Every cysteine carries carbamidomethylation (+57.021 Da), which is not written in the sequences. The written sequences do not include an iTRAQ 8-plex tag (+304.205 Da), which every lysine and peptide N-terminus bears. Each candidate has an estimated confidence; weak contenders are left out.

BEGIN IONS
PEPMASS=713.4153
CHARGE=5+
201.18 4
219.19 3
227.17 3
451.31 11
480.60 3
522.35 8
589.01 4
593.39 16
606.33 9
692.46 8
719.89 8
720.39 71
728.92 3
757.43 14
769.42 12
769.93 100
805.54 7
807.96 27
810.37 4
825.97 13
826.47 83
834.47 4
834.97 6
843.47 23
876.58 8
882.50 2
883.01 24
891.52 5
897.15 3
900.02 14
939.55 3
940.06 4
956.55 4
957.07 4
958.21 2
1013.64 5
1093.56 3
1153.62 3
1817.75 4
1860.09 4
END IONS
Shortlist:
- KETEDLDVIIIATGSEVQHALVAAK: 0.99
Backbone bonds with an ion: 16 of 24
Measured neutral mass: 3562.040 Da
Ions assigned:
- b8(2+), 769.93
- b9(2+), 826.47
- b7(2+), 720.39
- y13(2+), 807.96
- b10(2+), 883.01
- y14(2+), 843.47
- y3, 593.39
- y12(2+), 757.43
- y15(2+), 900.02
- y1, 451.31
- b5(2+), 606.33
- y4, 692.46
- y2, 522.35
- y6, 876.58
- y5, 805.54
- y14-18(2+)+i, 834.97
- y7, 1013.64
- precursor(4+), 891.52
- y14-18(2+), 834.47
- y16(2+)+i, 957.07
- b11(2+)+i, 940.06
- y16(2+), 956.55
- b11-18, 1860.09
- y11(2+), 728.92
- internal II, 227.17
- b11(2+), 939.55
- b16-17(2+), 1153.62

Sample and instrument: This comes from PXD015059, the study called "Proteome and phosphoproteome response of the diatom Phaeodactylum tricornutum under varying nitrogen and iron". Sample from Phaeodactylum tricornutum. Conditions of this sample: material: cells; fraction: fraction 4. MS instrument: LTQ Orbitrap Velos.